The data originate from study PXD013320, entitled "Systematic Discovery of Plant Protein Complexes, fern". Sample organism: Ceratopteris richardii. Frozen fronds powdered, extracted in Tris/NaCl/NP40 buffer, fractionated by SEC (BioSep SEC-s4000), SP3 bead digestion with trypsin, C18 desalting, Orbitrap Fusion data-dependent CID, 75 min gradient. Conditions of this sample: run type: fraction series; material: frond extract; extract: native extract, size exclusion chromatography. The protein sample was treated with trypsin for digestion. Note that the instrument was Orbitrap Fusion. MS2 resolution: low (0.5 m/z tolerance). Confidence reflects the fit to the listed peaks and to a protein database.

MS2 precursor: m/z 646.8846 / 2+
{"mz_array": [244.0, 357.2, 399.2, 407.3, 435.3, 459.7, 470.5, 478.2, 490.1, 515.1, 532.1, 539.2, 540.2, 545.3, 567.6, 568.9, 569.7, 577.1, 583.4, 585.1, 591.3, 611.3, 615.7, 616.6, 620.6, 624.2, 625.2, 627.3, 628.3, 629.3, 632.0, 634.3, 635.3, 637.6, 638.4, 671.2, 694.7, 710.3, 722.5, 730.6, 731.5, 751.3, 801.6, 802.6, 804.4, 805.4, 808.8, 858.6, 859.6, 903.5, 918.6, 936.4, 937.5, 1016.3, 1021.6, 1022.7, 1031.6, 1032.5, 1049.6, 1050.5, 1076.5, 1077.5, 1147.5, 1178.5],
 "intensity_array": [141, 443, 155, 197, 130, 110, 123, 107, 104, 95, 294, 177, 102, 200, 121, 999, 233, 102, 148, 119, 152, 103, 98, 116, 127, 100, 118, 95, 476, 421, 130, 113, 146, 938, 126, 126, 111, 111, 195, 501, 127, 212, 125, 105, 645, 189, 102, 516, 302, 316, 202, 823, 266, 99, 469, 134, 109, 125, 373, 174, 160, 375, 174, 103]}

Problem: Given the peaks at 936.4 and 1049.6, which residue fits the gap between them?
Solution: Spacing 113.2 -> leucine or isoleucine (L/I), residue mass 113.1.

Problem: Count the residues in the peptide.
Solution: Length: 12 residues.

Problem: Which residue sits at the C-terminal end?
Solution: Lysine, K.

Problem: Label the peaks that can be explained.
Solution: {"y3+": 357.2, "y5+": 583.4, "y6+": 730.6, "y7+": 801.6, "y8+": 858.6, "y9+": 1021.6, "b4+": 435.3, "b7+": 710.3, "b9+": 936.4, "b10+": 1049.6, "b6-H2O+": 545.3, "b10-H2O+": 1031.6, "y2+ or a3+": 244.0, "parent-H2O++": 637.6, "y6+ 13C": 731.5, "y8+ 13C": 859.6, "b9+ 13C": 937.5, "y9+ 13C": 1022.7, "b10+ 13C": 1050.5}

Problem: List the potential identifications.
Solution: GTLYGAFIILPK [99%]

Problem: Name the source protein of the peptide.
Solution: Laccase (KP509_34G019700, A0A8T2QJC7), residues 250 to 261 (other genes whose proteins hold it: 1).